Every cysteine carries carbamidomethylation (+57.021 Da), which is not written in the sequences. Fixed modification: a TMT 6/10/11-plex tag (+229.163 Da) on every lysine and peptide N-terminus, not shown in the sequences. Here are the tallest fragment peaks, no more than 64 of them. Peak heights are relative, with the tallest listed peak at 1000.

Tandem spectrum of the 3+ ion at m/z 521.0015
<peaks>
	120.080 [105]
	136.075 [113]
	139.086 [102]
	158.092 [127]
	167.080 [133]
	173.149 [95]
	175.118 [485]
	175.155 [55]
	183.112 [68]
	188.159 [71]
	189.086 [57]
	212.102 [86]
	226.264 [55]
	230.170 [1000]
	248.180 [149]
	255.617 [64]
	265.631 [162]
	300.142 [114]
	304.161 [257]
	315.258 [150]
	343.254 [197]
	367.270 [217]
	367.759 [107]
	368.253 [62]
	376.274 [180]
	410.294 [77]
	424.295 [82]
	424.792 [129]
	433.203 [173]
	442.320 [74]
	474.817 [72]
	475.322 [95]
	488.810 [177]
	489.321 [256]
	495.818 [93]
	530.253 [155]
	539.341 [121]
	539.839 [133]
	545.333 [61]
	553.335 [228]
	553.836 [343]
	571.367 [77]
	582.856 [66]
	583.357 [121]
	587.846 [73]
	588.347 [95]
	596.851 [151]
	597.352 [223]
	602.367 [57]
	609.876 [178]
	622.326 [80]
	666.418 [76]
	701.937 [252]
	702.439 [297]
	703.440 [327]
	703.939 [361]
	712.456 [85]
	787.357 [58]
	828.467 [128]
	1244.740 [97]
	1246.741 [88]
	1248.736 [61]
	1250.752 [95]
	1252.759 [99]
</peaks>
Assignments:
376.274: y1
367.270: y2++
495.818: y4++
609.876: y6++
343.254: b1
571.367: b3
828.467: b5
315.258: a1
230.170: cleaved tag
Peptide: LDIQEKK
Confidence: tentative
Other candidates: IVEAAN[Deamidated]KK - doubtful
More than one sequence is compatible with the scan.
Measured neutral mass: 1559.983 Da

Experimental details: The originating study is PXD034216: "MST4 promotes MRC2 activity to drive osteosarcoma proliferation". The sample under study is from Homo sapiens. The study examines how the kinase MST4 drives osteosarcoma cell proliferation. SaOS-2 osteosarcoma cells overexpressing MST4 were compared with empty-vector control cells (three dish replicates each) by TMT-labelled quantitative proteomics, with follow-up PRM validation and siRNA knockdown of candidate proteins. Sample conditions: strain: SaOS-2; material: osteosarcoma cells; tmt mix: MST4 overexpression and empty vector control, three replicates each. Cleaved with trypsin. These are HCD spectra acquired on Orbitrap Fusion.